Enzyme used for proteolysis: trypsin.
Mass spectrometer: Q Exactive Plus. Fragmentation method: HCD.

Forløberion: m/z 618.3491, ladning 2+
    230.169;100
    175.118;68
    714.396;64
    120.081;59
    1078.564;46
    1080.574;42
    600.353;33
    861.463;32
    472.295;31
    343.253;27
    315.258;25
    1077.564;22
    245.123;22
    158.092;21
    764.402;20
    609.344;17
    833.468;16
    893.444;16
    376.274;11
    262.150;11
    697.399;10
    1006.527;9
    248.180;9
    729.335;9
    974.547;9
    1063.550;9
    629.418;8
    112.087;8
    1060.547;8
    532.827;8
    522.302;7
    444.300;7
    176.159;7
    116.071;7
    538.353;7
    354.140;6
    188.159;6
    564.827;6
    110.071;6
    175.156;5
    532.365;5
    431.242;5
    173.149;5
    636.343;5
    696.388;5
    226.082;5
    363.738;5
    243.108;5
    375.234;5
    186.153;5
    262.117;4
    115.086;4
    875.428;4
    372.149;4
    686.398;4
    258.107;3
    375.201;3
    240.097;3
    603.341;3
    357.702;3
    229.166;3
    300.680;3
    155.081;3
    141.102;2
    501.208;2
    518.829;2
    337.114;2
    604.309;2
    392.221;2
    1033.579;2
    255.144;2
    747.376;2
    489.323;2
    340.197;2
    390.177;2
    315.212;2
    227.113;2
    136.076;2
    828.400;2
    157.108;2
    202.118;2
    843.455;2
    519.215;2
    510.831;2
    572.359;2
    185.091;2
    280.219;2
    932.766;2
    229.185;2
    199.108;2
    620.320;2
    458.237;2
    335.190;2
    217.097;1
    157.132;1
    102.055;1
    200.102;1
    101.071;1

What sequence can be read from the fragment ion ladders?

From precursor m/z 618.3491 and charge 2+, the neutral mass comes to 1234.684 Da.

y series, read from the C-terminus, beginning at water plus a proton (19.018):
y1 175.118: +156.100 = R
y2 262.150: +87.032 = S
y3 375.234: +113.084 = L/I
y4 522.302: +147.068 = F
y5 636.343: +114.041 = N
y6 764.402: +128.059 = Q
y7 893.444: +129.042 = E
Step from the final y ion to the whole peptide (MH+): 342.25 = L/I with the terminal +229.16

b ladder, starting at 1.007 for a proton, read from the N-terminus:
b1 343.253: +342.246 = L/I with the terminal +229.16
b2 472.295: +129.042 = E
b3 600.353: +128.058 = Q
b4 714.396: +114.043 = N
b5 861.463: +147.067 = F
b6 974.547: +113.084 = L/I
The last b ion falls 243.13 short of MH+ minus water, which corresponds to maybe R + S; order not shown

Peptide: (tmt)-LEQNFLSR | calculated mass: 1234.687 Da. The masses do not tell L from I, so that choice is not read from the ladders.

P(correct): 99%
Ion assignments: y1 175.118, y2 262.150, y3 375.234, y4 522.302, y5 636.343, y6 764.402, y7 893.444, b1 343.253, b2 472.295, b3 600.353, b4 714.396, b5 861.463, b6 974.547, y1-H2O 157.108, y1-NH3 158.092, y2-NH3 245.123, y6-NH3 747.376, y7-H2O 875.428, b4-H2O 696.388, b5-H2O 843.455, a1 315.258, a2 444.300, a3 572.359, a4 686.398, a5 833.468, parent-H2O^2 609.344, internal EQ-H2O 240.097, internal QN 243.108, internal EQ 258.107, internal NF 262.117, internal EQN-H2O 354.140, internal EQN 372.149, internal NFL 375.201, internal QNF 390.177, internal EQNF 519.215, Q immonium 101.071, E immonium 102.055, R-NH3 immonium 112.087, F immonium 120.081, cleaved tag 230.169